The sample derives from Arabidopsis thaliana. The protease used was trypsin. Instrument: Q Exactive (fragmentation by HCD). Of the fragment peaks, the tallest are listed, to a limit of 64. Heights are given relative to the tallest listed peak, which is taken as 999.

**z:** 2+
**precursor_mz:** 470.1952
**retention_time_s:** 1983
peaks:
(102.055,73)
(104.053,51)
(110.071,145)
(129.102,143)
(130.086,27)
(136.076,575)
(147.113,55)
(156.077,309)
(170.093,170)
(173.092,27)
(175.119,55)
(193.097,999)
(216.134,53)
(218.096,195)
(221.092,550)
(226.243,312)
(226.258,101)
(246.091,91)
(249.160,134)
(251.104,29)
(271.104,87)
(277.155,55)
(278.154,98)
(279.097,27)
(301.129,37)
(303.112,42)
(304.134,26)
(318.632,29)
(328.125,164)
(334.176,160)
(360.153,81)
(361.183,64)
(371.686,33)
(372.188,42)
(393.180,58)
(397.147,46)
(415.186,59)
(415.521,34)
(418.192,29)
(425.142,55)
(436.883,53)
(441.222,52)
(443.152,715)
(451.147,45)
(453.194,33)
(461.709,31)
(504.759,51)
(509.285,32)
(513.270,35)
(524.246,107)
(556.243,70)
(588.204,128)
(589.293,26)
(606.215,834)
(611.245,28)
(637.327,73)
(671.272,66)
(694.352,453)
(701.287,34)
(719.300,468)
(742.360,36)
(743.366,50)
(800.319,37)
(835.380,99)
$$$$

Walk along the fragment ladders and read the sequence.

The uncharged mass of the precursor at m/z 470.1952 (2+) is 938.376 Da.

Starting from water plus a proton (19.018), the y series reads from the C-terminus:
y1 156.077: +137.059 = H
y2 271.104: +115.027 = D
y3 328.125: +57.021 = G
y4 443.152: +115.027 = D
y5 606.215: +163.063 = Y
y6 719.300: +113.085 = L/I
Subtracting the last y ion from MH+: 220.08 = a gap that fits G + Y (order open)

Start at 1.007 (a proton) and follow the b series from the N-terminus:
b2 221.092: +220.085 = a gap that fits G + Y (order open)
b3 334.176: +113.084 = L/I

What the steps support is <gap 220.085>LYDGDH; they leave the rest open. I and L are not distinguished.

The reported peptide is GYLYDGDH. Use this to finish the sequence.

- GY: calculated 220.085, observed 220.085
Its calculated mass is 938.377 Da, and the precursor gives 938.376.

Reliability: 0.99
Marked peaks:
| m/z | ion |
|---|---|
| 110.07 | immonium H |
| 136.08 | immonium Y |
| 156.08 | y1 |
| 193.10 | a2 |
| 221.09 | b2 |
| 249.16 | YL-CO internal |
| 251.10 | YD-CO internal |
| 271.10 | y2 |
| 277.16 | YL internal |
| 279.10 | YD internal |
| 328.13 | y3 |
| 334.18 | b3 |
| 360.15 | y6^2 |
| 425.14 | y4-H2O |
| 443.15 | y4 |
| 451.15 | YDGD internal |
| 588.20 | y5-H2O |
| 606.22 | y5 |
| 701.29 | y6-H2O |
| 719.30 | y6 |